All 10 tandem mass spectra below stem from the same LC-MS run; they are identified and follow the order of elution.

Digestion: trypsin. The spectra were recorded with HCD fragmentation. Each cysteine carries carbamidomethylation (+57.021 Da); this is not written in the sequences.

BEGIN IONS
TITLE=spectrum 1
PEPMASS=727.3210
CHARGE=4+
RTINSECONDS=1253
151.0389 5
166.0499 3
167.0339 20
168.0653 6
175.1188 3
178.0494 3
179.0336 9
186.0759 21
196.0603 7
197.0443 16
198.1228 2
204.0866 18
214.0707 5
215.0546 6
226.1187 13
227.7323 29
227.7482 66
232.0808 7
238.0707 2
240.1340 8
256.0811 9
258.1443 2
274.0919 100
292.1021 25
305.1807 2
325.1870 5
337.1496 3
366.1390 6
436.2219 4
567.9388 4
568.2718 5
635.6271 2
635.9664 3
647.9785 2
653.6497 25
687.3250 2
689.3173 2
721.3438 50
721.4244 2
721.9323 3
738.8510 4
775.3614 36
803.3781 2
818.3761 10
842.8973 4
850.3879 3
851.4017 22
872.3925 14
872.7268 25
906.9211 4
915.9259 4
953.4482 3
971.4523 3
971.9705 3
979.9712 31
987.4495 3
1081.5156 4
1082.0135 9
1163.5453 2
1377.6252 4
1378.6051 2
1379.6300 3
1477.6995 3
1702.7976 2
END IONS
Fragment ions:
  305.18 y3
  436.22 y4
  687.33 y6
  850.39 y7
  987.45 y8
  1377.63 y12
  689.32 y12++
  738.85 y13++
  851.40 y15++
  567.94 y15+++
  915.93 y16++
  258.14 b2
  906.92 b16++
  842.90 y15-NH3++
  240.13 b2-H2O
  168.07 ox HexNAc-2H2O
  186.08 ox HexNAc-H2O
  204.09 ox HexNAc
  274.09 ox NeuAc-H2O
  292.10 ox NeuAc
  366.14 ox HexHexNAc
  653.65 Y0+++
  721.34 Y1+++
  979.97 Y0++
  1081.52 Y1++
  198.12 internal PQ-CO
  226.12 internal PQ
  325.19 internal PQV
  568.27 y15+++ M+1
  1082.01 Y1++ M+1
Suggested sequence: KEPQVSTTTHYNHMGTK with O-linked sugar of composition HexNAc1Hex1NeuAc2 (+947.323 Da) (unlocalised) (0.90)

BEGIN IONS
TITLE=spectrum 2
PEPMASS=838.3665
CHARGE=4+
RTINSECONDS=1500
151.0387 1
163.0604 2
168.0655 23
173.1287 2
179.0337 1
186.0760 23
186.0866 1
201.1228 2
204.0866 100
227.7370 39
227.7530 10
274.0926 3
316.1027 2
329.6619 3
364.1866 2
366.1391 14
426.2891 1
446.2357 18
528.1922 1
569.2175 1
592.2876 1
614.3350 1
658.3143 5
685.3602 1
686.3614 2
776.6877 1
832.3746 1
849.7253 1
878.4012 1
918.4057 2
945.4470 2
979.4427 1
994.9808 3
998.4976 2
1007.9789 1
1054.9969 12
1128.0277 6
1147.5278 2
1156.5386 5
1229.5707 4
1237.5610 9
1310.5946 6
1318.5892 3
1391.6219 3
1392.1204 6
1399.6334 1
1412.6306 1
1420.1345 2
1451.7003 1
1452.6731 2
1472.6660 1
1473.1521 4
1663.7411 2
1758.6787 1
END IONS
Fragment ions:
  446.24 y4
  658.31 y6
  329.66 y6++
  878.40 y8
  979.44 y9
  201.12 b2
  364.19 b3
  614.34 b5
  685.36 b6
  1412.63 y13-NH3
  173.13 a2
  168.07 ox HexNAc-2H2O
  186.08 ox HexNAc-H2O
  204.09 ox HexNAc
  366.14 ox HexHexNAc
  528.19 ox Hex2HexNAc
  1055.00 Y1++
  1128.03 Y1+Fuc++
  1156.54 Y2++
  1229.57 Y2+Fuc++
  1237.56 Y3++
  1318.59 Y4++
  186.09 internal AN
Suggested sequence: TVYLHAN[Glycan:HexNAc4Hex3Fuc1]QTGYPDPSSR (0.90)
Theoretical neutral mass: 3349.4356 Da
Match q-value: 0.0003

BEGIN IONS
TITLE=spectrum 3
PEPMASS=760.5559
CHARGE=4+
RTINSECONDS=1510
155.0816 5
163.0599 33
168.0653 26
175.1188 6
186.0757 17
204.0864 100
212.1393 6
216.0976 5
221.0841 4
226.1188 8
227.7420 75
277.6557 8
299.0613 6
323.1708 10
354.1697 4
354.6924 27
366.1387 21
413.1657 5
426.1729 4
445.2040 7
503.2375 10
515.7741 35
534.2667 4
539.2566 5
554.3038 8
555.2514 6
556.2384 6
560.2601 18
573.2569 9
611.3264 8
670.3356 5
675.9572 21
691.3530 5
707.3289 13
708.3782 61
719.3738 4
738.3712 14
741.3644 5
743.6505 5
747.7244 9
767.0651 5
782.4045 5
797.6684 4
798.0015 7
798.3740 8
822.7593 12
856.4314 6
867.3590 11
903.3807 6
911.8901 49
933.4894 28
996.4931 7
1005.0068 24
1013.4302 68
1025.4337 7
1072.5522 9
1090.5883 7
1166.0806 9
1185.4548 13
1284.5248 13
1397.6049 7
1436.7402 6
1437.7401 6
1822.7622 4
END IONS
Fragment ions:
  175.12 y1
  503.24 y4
  560.26 y5
  707.33 y6
  354.17 y6++
  867.36 y7
  1025.43 y9
  1185.45 y10
  1284.52 y11
  1397.60 y12
  426.17 b4
  539.26 b5
  168.07 ox HexNAc-2H2O
  186.08 ox HexNAc-H2O
  204.09 ox HexNAc
  366.14 ox HexHexNAc
  675.96 Y1+++
  743.65 Y2+++
  797.67 Y3+++
  911.89 Y0++
  1013.43 Y1++
  1822.76 Y0
  155.08 internal GP
  798.00 Y3+++ M+1
Suggested sequence: N[Glycan:HexNAc2Hex5]SSHLVCSACFGPCAR (0.90)
Theoretical neutral mass: 3038.1938 Da
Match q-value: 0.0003

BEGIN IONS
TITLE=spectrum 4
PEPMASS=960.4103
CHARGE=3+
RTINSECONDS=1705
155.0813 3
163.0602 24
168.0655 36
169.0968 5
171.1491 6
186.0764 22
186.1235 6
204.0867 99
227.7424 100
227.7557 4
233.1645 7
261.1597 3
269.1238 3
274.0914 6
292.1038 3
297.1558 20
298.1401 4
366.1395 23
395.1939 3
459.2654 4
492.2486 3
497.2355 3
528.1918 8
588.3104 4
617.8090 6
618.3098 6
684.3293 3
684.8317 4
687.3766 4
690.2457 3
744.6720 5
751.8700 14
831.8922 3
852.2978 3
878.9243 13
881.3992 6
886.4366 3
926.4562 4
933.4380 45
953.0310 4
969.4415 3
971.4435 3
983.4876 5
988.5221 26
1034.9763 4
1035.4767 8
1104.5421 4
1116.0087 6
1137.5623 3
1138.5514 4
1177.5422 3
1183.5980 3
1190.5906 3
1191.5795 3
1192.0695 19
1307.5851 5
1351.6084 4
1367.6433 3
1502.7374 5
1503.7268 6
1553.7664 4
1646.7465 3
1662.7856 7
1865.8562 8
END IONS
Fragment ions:
  459.27 y4
  588.31 y5
  687.38 y6
  988.52 y9
  1190.59 y11
  171.15 a2
  168.07 ox HexNAc-2H2O
  186.08 ox HexNAc-H2O
  204.09 ox HexNAc
  366.14 ox HexHexNAc
  528.19 ox Hex2HexNAc
  831.89 Y0++
  933.44 Y1++
  1034.98 Y2++
  1116.01 Y3++
  1662.79 Y0
  1865.86 Y1
  155.08 internal PG
  1035.48 Y2++ M+1
Suggested sequence: VVNCSDPGFVENAVR with an N-glycan of about 1216 Da, composition not settled (0.90)

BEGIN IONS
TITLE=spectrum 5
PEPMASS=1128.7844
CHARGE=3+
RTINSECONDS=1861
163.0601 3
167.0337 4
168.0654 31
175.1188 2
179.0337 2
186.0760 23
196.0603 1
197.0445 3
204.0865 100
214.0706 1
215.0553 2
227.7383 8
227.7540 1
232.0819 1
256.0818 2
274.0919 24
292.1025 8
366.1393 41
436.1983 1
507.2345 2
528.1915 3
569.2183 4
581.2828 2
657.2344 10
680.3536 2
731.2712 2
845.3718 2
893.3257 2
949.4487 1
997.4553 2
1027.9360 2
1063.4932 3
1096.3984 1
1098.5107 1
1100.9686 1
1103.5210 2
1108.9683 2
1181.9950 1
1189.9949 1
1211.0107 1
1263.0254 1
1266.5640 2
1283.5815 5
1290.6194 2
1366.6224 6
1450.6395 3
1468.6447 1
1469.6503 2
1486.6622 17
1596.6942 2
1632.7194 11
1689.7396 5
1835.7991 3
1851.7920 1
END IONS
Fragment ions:
  175.12 y1
  581.28 y4
  680.35 y5
  997.46 y8
  1098.51 y9
  507.23 y3-NH3
  168.07 ox HexNAc-2H2O
  186.08 ox HexNAc-H2O
  204.09 ox HexNAc
  274.09 ox NeuAc-H2O
  292.10 ox NeuAc
  366.14 ox HexHexNAc
  528.19 ox Hex2HexNAc
  657.23 ox HexHexNAcNeuAc
  845.37 Y2++
  1283.58 Y0
  1486.66 Y1
  1632.72 Y1+Fuc
  1689.74 Y2
  1835.80 Y2+Fuc
  1851.79 Y3
Suggested sequence: N[Glycan:HexNAc5Hex4Fuc1NeuAc1]ATGMEVGWYR (0.90)
Theoretical neutral mass: 3383.3379 Da
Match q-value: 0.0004

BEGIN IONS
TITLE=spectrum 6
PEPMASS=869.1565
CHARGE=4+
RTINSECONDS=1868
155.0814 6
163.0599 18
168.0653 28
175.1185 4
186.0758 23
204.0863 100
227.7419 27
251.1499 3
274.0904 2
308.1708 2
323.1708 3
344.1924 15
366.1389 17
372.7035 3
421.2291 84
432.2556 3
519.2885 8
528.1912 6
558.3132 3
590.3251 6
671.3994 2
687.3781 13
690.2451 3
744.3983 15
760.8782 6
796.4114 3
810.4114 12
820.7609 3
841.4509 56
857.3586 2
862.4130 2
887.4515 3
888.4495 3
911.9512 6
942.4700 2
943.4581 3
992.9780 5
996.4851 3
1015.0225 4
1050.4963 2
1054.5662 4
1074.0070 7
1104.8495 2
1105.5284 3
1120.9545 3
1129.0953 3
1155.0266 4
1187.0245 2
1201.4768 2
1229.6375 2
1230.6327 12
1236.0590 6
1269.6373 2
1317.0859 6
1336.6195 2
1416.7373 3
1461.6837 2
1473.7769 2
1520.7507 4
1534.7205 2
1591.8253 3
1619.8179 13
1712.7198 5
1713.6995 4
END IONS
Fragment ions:
  175.12 y1
  432.26 y4
  519.29 y5
  590.33 y6
  687.38 y7
  344.19 y7++
  744.40 y8
  372.70 y8++
  841.45 y9
  421.23 y9++
  1054.57 y12
  251.15 b2
  308.17 b3
  558.31 b5
  671.40 b6
  1416.74 b14
  168.07 ox HexNAc-2H2O
  186.08 ox HexNAc-H2O
  204.09 ox HexNAc
  366.14 ox HexHexNAc
  528.19 ox Hex2HexNAc
  820.76 Y1+++
  888.45 Y2+++
  942.47 Y3+++
  996.49 Y4+++
  1050.50 Y5+++
  1129.10 Y0++
  1230.63 Y1++
  155.08 internal PG
  323.17 internal PGPA
Suggested sequence: LHGLHLSN[Glycan:HexNAc2Hex5]MTVGGVPGPASSVAR (0.90)
Theoretical neutral mass: 3472.6026 Da
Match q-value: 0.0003

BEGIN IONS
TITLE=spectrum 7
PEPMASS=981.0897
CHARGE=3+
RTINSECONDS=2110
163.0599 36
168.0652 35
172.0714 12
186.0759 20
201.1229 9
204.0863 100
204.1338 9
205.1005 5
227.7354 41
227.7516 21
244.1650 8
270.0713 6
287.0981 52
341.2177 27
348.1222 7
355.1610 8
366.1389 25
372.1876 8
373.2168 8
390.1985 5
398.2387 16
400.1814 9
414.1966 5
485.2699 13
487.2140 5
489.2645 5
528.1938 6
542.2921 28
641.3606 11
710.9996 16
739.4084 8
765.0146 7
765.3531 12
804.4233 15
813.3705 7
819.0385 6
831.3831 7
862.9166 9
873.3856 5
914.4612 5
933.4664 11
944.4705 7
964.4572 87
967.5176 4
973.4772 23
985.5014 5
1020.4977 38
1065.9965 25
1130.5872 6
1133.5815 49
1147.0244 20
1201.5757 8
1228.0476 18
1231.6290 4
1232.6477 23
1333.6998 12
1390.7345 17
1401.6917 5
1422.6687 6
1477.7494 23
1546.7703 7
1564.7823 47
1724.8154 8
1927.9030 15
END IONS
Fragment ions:
  204.13 y2
  390.20 y4
  489.26 y5
  739.41 y7
  967.52 y9
  1130.59 y10
  1231.63 y11
  372.19 y4-H2O
  205.10 a2
  168.07 ox HexNAc-2H2O
  186.08 ox HexNAc-H2O
  204.09 ox HexNAc
  366.14 ox HexHexNAc
  528.19 ox Hex2HexNAc
  711.00 Y2+++
  765.01 Y3+++
  819.04 Y4+++
  862.92 Y0++
  964.46 Y1++
  1066.00 Y2++
  1147.02 Y3++
  1228.05 Y4++
  1724.82 Y0
  1927.90 Y1
  765.35 Y3+++ M+1
Suggested sequence: TMN[Glycan:HexNAc2Hex5]FTYEVHLVADGK (0.90)
Theoretical neutral mass: 2940.2468 Da
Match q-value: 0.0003

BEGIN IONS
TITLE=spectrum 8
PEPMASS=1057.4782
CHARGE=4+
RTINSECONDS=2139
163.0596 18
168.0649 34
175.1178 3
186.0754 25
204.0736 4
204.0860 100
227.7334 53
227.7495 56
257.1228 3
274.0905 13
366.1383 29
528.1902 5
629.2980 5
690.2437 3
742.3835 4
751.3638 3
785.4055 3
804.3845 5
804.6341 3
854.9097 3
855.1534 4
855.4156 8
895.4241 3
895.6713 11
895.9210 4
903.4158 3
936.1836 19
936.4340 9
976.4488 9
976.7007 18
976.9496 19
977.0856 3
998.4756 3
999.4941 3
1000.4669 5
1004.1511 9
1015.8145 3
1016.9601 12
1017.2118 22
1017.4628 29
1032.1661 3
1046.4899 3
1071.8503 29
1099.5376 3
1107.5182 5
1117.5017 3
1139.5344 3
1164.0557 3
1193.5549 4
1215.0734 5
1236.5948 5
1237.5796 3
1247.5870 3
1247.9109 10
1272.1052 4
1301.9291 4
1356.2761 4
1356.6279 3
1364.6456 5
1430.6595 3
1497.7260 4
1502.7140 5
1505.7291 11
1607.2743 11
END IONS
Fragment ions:
  175.12 y1
  629.30 y6
  742.38 y7
  1000.47 y9
  1099.54 y10
  1236.59 y11
  1364.65 y13
  751.36 y14++
  976.45 y18++
  1107.52 y20++
  1164.06 y21++
  168.06 ox HexNAc-2H2O
  186.08 ox HexNAc-H2O
  204.09 ox HexNAc
  366.14 ox HexHexNAc
  528.19 ox Hex2HexNAc
  854.91 Y2++++
  895.42 Y3++++
  1004.15 Y0+++
  1071.85 Y1+++
  1139.53 Y2+++
  1193.55 Y3+++
  1247.59 Y4+++
  1505.73 Y0++
  1607.27 Y1++
  855.15 Y2++++ M+1
  976.95 y18++ M+1
  1247.91 Y4+++ M+1
Suggested sequence: LGLANNTLVYFTSDHGAHVEELGPNGER plus an N-glycan near 1216 Da; its composition is open (0.90)

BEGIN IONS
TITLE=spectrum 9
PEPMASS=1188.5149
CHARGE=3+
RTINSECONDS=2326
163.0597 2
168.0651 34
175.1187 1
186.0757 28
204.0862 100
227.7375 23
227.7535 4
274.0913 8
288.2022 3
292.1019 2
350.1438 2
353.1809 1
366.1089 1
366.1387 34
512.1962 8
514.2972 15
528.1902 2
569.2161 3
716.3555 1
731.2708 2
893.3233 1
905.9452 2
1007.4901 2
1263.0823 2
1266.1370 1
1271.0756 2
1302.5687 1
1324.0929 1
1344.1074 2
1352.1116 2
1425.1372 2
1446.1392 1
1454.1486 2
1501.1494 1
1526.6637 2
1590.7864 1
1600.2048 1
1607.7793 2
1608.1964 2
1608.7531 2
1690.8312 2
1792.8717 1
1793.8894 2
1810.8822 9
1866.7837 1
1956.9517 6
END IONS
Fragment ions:
  175.12 y1
  288.20 y2
  514.30 y4
  716.36 y6
  353.18 b3-H2O
  168.07 ox HexNAc-2H2O
  186.08 ox HexNAc-H2O
  204.09 ox HexNAc
  366.14 ox HexHexNAc
  512.20 ox HexHexNAcFuc
  528.19 ox Hex2HexNAc
  905.95 Y1++
  1007.49 Y2++
  1607.78 Y0
  1810.88 Y1
  1956.95 Y1+Fuc
Suggested sequence: EQLFFNLSDPELR carrying about 1956 Da of N-glycan of unsettled composition (0.90)

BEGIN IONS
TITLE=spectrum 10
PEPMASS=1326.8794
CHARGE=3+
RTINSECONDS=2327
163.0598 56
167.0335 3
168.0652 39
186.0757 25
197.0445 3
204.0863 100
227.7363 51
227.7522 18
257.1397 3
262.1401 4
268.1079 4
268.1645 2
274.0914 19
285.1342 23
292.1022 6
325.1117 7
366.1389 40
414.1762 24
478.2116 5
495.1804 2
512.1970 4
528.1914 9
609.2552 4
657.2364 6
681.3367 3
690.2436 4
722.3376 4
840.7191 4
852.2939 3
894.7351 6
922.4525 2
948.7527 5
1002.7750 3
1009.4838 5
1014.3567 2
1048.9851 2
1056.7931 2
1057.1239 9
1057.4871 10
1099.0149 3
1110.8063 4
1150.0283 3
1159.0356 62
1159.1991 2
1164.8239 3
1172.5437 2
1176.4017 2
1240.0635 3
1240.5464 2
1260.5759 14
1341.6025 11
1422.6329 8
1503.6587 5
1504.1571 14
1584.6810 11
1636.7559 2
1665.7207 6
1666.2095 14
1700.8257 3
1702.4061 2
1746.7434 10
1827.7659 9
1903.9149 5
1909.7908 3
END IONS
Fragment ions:
  262.14 y2
  478.21 y4
  609.26 y5
  722.34 y6
  922.45 y8
  1009.48 y9
  1172.54 y10
  1700.83 y15
  285.13 b2
  414.18 b3
  681.34 b6
  1636.76 b14
  257.14 a2
  168.07 ox HexNAc-2H2O
  186.08 ox HexNAc-H2O
  204.09 ox HexNAc
  366.14 ox HexHexNAc
  528.19 ox Hex2HexNAc
  840.72 Y2+++
  894.74 Y3+++
  948.75 Y4+++
  1002.78 Y5+++
  1057.49 Y0++
  1159.04 Y1++
  1260.58 Y2++
  1341.60 Y3++
  1422.63 Y4++
  1503.66 Y5++
  268.16 internal PGI
  1504.16 Y5++ M+1
Suggested sequence: FHEPGIFNYSSLLMSEDK with an N-glycan of about 1865 Da, composition not settled (0.90)